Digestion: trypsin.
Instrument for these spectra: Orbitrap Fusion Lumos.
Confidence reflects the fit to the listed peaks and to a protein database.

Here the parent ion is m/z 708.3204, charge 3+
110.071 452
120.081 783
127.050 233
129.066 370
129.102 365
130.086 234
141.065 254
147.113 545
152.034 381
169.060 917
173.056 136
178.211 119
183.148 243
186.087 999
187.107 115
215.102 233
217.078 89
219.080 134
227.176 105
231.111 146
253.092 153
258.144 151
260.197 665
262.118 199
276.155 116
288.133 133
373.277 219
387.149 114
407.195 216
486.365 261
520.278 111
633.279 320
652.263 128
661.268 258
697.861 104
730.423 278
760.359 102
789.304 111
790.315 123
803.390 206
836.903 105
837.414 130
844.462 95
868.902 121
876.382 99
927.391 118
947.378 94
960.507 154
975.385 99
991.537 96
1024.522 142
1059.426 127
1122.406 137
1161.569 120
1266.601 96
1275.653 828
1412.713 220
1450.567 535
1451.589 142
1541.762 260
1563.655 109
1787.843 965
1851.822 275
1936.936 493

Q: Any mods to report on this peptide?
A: Yes, this peptide has oxidation on M12.

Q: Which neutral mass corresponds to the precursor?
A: Applying (m/z − 1.00728) × 3 yields 2121.939 Da.

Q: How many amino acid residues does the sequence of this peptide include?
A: A total of 18 residues.

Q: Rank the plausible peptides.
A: GDVDMSEVEHFM[+15.9949]PILMEK
Probability correct: 0.99

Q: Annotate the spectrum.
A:
147.113 → y1+
276.155 → y2+
407.195 → y3+
520.278 → y4+
730.423 → y6+
1024.522 → y8+
1161.569 → y9+
803.390 → y13++
868.902 → y14++
1851.822 → y15+
173.056 → b2+
387.149 → b4+
129.102 → y1-H2O+
130.086 → y1-NH3+
258.144 → y2-H2O+
1541.762 → y13-CH4SO+
836.903 → y14-CH4SO++
110.071 → H immonium
120.081 → F immonium

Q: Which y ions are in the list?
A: y1, y2, y3, y4, y6, y8, y9, y13, y14 and y15.

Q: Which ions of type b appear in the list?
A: b2 and b4.